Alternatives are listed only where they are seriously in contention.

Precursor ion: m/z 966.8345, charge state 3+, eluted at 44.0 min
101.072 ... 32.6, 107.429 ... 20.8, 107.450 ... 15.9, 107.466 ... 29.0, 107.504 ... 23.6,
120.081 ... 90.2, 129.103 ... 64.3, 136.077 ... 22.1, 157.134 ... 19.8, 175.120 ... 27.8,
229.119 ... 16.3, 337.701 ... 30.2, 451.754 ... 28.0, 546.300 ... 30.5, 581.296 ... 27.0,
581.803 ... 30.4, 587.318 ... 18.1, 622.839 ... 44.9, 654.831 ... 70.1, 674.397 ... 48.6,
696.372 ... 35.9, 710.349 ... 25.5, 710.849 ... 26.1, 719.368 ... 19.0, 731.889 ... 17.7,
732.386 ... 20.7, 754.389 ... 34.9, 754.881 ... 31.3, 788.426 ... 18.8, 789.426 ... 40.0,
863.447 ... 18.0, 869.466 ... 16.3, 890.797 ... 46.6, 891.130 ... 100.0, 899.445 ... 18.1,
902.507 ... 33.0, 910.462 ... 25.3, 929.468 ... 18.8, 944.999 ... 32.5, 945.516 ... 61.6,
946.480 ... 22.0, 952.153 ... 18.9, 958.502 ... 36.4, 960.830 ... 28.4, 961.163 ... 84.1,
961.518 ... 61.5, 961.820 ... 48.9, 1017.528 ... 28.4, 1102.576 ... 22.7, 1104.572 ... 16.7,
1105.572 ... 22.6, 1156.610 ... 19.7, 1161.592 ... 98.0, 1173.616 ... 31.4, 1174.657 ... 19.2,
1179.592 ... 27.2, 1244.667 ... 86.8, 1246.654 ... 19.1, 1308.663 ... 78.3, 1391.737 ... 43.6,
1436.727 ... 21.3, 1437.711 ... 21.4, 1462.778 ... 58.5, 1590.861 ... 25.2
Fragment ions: 175.120 (y1 +R), 546.300 (y5), 674.397 (y6 +K), 337.701 (y6++), 789.426 (y7 +D), 902.507 (y8 +L), 451.754 (y8++), 1017.528 (y9 +D), 1104.572 (y10 +S), 1161.592 (y11 +G), 581.296 (y11++), 1308.663 (y12 +F), 654.831 (y12++), 1436.727 (y13 +Q), 754.389 (y14++ +A), 863.447 (y16++ +AF), 1179.592 (y21++), 890.797 (y24+++ +LAQ), 229.119 (b2 +LD), 1102.576 (b9), 1173.616 (b10 +A), 587.318 (b10++), 1244.667 (b11 +A), 622.839 (b11++), 1391.737 (b12 +F), 696.372 (b12++), 1462.778 (b13 +A), 731.889 (b13++), 869.466 (b15++ +QF), 710.349 (y13-NH3++), 946.480 (y18-H2O++), 1156.610 (b10-NH3), 960.830 (prec-H2O+++), 961.163 (prec-NH3+++), 101.072 (imm Q), 120.081 (imm F), 136.077 (imm Y), 710.849 (y13-NH3++ isotope), 732.386 (b13++ isotope), 891.130 (y24+++ isotope), 1105.572 (y10 isotope)
Candidates, best first:
1. LDLAQYRELAAFAQFGSDLDKATQAR (prob. 0.99)
Chemical formula: C128H200N36O41 | Calculated monoisotopic mass: 2897.4672 Da | Error: +5.0 ppm | Explained intensity: 70% | Neutral mass: 2897.482 Da | Order taken from the database: L1-D2, L3-Q5, Y6-L9, A22-A25

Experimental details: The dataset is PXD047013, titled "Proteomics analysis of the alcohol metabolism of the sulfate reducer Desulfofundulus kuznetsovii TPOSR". The sample originates from Desulfofundulus sp. TPOSR. Sample details: strain: TPOSR (DSM 110707); genome: GCF_011393055.1; material: cells; treatment: lactate (20 mM) as electron donor; time: mid-exponential phase. Digestion of the proteins employed trypsin. Acquisition: HCD on Orbitrap Exploris 480.